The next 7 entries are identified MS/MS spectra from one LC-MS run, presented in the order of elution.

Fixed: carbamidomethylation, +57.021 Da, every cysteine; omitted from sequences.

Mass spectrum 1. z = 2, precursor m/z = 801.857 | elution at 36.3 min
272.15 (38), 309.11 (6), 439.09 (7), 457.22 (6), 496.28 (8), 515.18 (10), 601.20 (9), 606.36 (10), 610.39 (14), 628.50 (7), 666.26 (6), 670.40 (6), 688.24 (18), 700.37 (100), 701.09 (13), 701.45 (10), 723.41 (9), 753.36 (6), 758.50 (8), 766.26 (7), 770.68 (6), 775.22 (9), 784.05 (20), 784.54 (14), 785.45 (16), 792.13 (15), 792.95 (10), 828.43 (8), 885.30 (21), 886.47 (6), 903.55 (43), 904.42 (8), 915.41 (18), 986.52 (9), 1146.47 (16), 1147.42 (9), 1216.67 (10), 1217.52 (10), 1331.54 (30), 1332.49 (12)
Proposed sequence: SALNACASQPESDPR [very strong, 99%]
From protein: Uncharacterized protein (AB1Y20_001653, A0AB34KDX5) | Measured neutral mass: 1601.699 Da
Peak assignments:
272.15 38 y(2) or b(3)
309.11 6 ?
439.09 7 b(5)-H2O
457.22 6 ?
496.28 8 ?
515.18 10 ?
601.20 9 ?
606.36 10 ?
610.39 14 ?
628.50 7 ?
666.26 6 y(12)^2
670.40 6 b(7)-H2O
688.24 18 b(7)
700.37 100 y(6)
701.09 13 ?
701.45 10 ?
723.41 9 ?
753.36 6 ?
758.50 8 ?
766.26 7 ?
770.68 6 ?
775.22 9 b(8)
784.05 20 ?
784.54 14 ?
785.45 16 ?
792.13 15 ?
792.95 10 ?
828.43 8 y(7)
885.30 21 b(9)-H2O
886.47 6 ?
903.55 43 b(9)
904.42 8 b(9) 13C
915.41 18 y(8)
986.52 9 y(9)
1146.47 16 y(10)
1147.42 9 y(10) 13C
1216.67 10 ?
1217.52 10 y(11)
1331.54 30 y(12) or b(13)
1332.49 12 ?

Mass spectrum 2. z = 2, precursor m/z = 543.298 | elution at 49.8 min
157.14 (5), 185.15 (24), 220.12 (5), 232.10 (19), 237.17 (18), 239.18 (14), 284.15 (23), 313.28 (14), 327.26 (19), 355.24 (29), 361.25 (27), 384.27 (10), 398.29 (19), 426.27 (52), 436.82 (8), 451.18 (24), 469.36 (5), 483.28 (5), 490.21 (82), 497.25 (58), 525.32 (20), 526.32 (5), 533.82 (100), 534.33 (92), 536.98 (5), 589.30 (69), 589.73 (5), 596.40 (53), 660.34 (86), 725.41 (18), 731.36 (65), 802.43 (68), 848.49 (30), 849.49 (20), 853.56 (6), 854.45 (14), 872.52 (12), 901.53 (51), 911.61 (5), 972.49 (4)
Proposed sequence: IAVAAAVEEGR [very strong, 99%]
From protein: Uncharacterized protein (AB1Y20_007492, A0AB34IVK8) | Measured neutral mass: 1084.581 Da
Peak assignments:
157.14 5 ?
185.15 24 b(2)
220.12 5 ?
232.10 19 y(2)
237.17 18 ?
239.18 14 ?
284.15 23 b(3)
313.28 14 ?
327.26 19 a(4)
355.24 29 b(4)
361.25 27 y(3)
384.27 10 ?
398.29 19 a(5)
426.27 52 b(5)
436.82 8 ?
451.18 24 y(9)^2
469.36 5 a(6)
483.28 5 ?
490.21 82 y(4)
497.25 58 b(6)
525.32 20 ?
526.32 5 ?
533.82 100 precursor-H2O^2
534.33 92 ?
536.98 5 ?
589.30 69 y(5)
589.73 5 ?
596.40 53 b(7)
660.34 86 y(6)
725.41 18 b(8)
731.36 65 y(7)
802.43 68 y(8)
848.49 30 ?
849.49 20 ?
853.56 6 ?
854.45 14 b(9)
872.52 12 ?
901.53 51 y(9)
911.61 5 b(10)
972.49 4 y(10)

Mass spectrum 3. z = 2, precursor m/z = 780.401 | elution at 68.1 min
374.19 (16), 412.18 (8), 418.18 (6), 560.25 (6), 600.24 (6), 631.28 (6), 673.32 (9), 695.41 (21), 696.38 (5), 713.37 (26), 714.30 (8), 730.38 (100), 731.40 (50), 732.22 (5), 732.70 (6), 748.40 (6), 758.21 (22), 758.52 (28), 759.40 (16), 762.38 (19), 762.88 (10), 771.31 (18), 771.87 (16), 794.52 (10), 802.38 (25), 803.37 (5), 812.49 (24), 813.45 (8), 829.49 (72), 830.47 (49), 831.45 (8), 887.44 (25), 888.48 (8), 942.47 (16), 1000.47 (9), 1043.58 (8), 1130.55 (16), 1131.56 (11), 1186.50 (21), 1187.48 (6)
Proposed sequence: SGVSVSTIVPDSNAAR [strong, 90%]
From protein: PDZ domain-containing protein (AB1Y20_011734, A0AB34IK91) | Measured neutral mass: 1558.787 Da
Peak assignments:
374.19 16 ?
412.18 8 b(5)-H2O
418.18 6 ?
560.25 6 ?
600.24 6 b(7)-H2O
631.28 6 ?
673.32 9 ?
695.41 21 ?
696.38 5 ?
713.37 26 b(8)-H2O or y(7)-NH3
714.30 8 ?
730.38 100 y(7)
731.40 50 ?
732.22 5 ?
732.70 6 ?
748.40 6 ?
758.21 22 ?
758.52 28 ?
759.40 16 ?
762.38 19 ?
762.88 10 ?
771.31 18 precursor-H2O^2
771.87 16 ?
794.52 10 ?
802.38 25 ?
803.37 5 ?
812.49 24 b(9)-H2O
813.45 8 ?
829.49 72 y(8)
830.47 49 ?
831.45 8 ?
887.44 25 ?
888.48 8 ?
942.47 16 y(9)
1000.47 9 ?
1043.58 8 y(10)
1130.55 16 y(11)
1131.56 11 y(11) 13C
1186.50 21 ?
1187.48 6 ?

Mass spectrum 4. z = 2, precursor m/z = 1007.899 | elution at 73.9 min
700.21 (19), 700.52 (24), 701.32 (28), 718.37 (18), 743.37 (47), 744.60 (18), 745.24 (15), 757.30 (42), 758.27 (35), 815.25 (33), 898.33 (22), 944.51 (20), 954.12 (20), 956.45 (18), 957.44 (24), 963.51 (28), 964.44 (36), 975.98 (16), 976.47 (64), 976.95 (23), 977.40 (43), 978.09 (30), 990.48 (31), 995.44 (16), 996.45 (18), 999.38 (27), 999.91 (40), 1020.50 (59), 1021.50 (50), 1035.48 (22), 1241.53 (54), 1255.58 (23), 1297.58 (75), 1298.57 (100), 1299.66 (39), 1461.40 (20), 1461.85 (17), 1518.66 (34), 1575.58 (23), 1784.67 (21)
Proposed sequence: YGGYGGYGGYGGYGM(ox)SGYGR [strong, 90%]
From protein: Uncharacterized protein (AB1Y20_014688, A0AB34IBK7) | Measured neutral mass: 2013.783 Da
Peak assignments:
700.21 19 ?
700.52 24 b(7)-H2O
701.32 28 b(7)-NH3
718.37 18 b(7)
743.37 47 y(7)
744.60 18 ?
745.24 15 ?
757.30 42 b(8)-H2O
758.27 35 ?
815.25 33 ?
898.33 22 y(18)^2
944.51 20 ?
954.12 20 ?
956.45 18 ?
957.44 24 ?
963.51 28 y(9)
964.44 36 ?
975.98 16 ?
976.47 64 ?
976.95 23 ?
977.40 43 ?
978.09 30 ?
990.48 31 ?
995.44 16 b(10)
996.45 18 ?
999.38 27 ?
999.91 40 ?
1020.50 59 y(10)
1021.50 50 ?
1035.48 22 ?
1241.53 54 ?
1255.58 23 ?
1297.58 75 y(13)
1298.57 100 ?
1299.66 39 ?
1461.40 20 ?
1461.85 17 ?
1518.66 34 ?
1575.58 23 ?
1784.67 21 ?

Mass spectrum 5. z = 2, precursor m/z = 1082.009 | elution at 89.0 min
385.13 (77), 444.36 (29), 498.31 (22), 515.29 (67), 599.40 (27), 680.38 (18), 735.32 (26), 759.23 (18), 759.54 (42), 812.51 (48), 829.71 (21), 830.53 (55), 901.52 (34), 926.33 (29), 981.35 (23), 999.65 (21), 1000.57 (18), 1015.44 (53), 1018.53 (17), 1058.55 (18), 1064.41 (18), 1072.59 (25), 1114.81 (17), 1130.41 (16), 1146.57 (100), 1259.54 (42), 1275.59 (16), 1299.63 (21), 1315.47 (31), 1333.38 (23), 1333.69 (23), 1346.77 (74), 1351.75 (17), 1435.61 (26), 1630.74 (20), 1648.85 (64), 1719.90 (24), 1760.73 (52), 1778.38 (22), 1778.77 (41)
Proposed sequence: EQEQSSQSLMNAACTLPLR [very strong, 99%]
From protein: Uncharacterized protein (AB1Y20_023197, A0AB34JER7) | Measured neutral mass: 2162.003 Da
Peak assignments:
385.13 77 y(3)
444.36 29 ?
498.31 22 y(4)
515.29 67 b(4)
599.40 27 y(5)
680.38 18 ?
735.32 26 ?
759.23 18 ?
759.54 42 y(6)
812.51 48 ?
829.71 21 ?
830.53 55 y(7)
901.52 34 y(8)
926.33 29 ?
981.35 23 ?
999.65 21 b(9)-H2O
1000.57 18 ?
1015.44 53 y(9)
1018.53 17 ?
1058.55 18 ?
1064.41 18 ?
1072.59 25 ?
1114.81 17 ?
1130.41 16 b(10)-H2O
1146.57 100 y(10)
1259.54 42 y(11)
1275.59 16 ?
1299.63 21 ?
1315.47 31 b(12)-H2O
1333.38 23 ?
1333.69 23 b(12)
1346.77 74 y(12)
1351.75 17 ?
1435.61 26 ?
1630.74 20 y(15)-H2O
1648.85 64 y(15)
1719.90 24 ?
1760.73 52 b(16)-H2O
1778.38 22 ?
1778.77 41 b(16)

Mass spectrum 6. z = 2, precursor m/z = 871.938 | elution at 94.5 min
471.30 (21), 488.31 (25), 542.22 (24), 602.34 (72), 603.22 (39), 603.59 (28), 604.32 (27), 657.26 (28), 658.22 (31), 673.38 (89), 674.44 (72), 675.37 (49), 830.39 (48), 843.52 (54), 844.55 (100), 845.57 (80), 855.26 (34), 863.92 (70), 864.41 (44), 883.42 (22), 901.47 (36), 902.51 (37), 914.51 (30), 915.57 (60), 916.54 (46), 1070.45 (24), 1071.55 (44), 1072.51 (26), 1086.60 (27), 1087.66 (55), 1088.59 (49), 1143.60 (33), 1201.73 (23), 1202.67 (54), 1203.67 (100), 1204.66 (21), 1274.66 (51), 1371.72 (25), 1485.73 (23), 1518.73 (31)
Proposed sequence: LLDEADGDAGLADLNLK [strong, 90%]
From protein: cyclin-dependent kinase (AB1Y20_009205, A0AB34K3X5) | Measured neutral mass: 1741.861 Da
Peak assignments:
471.30 21 b(4)
488.31 25 ?
542.22 24 b(5)
602.34 72 y(5)
603.22 39 ?
603.59 28 ?
604.32 27 ?
657.26 28 b(6)
658.22 31 ?
673.38 89 y(6)
674.44 72 ?
675.37 49 ?
830.39 48 ?
843.52 54 y(8)
844.55 100 ?
845.57 80 ?
855.26 34 ?
863.92 70 ?
864.41 44 ?
883.42 22 ?
901.47 36 ?
902.51 37 ?
914.51 30 y(9)
915.57 60 ?
916.54 46 ?
1070.45 24 b(11)
1071.55 44 ?
1072.51 26 ?
1086.60 27 y(11)
1087.66 55 ?
1088.59 49 ?
1143.60 33 ?
1201.73 23 y(12)
1202.67 54 ?
1203.67 100 ?
1204.66 21 ?
1274.66 51 ?
1371.72 25 ?
1485.73 23 ?
1518.73 31 ?

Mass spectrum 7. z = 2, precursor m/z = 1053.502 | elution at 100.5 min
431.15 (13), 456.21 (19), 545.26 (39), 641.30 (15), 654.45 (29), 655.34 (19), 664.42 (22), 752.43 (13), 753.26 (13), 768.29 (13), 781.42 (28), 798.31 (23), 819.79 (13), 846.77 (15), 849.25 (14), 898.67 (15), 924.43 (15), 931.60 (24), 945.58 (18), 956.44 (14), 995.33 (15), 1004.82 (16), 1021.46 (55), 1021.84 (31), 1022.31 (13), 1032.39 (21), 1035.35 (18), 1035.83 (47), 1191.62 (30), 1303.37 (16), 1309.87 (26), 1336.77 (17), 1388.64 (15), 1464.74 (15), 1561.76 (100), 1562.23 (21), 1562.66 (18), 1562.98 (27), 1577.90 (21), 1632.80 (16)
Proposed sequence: VCTIAPGVFETPMMAAAPDK [strong, 90%]
From protein: 3-hydroxyacyl-CoA dehydrogenase type-2 (AB1Y20_015077, A0AB34JZB8) | Measured neutral mass: 2104.989 Da
Peak assignments:
431.15 13 ?
456.21 19 b(4)-H2O
545.26 39 b(5)
641.30 15 ?
654.45 29 ?
655.34 19 ?
664.42 22 ?
752.43 13 ?
753.26 13 ?
768.29 13 ?
781.42 28 y(15)^2 or b(8)-NH3
798.31 23 b(8)
819.79 13 ?
846.77 15 ?
849.25 14 ?
898.67 15 ?
924.43 15 ?
931.60 24 y(9)
945.58 18 b(9)
956.44 14 ?
995.33 15 ?
1004.82 16 ?
1021.46 55 ?
1021.84 31 ?
1022.31 13 ?
1032.39 21 y(10)
1035.35 18 ?
1035.83 47 ?
1191.62 30 ?
1303.37 16 ?
1309.87 26 ?
1336.77 17 ?
1388.64 15 ?
1464.74 15 y(14)
1561.76 100 y(15)
1562.23 21 ?
1562.66 18 ?
1562.98 27 ?
1577.90 21 ?
1632.80 16 y(16)

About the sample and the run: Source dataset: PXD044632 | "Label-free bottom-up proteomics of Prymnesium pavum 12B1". Organism(s): Prymnesium parvum. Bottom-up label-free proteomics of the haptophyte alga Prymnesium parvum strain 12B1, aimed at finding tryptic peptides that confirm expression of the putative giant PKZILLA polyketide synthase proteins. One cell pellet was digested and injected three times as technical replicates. Conditions of this sample: strain: 12B1; material: lyophilized cell pellet; extract: tryptic peptides (urea/SDS lysate). Enzyme: trypsin. Note that the data were acquired on Orbitrap Fusion with CID fragmentation. Fragments were measured at unit resolution, so match them within 0.5 m/z.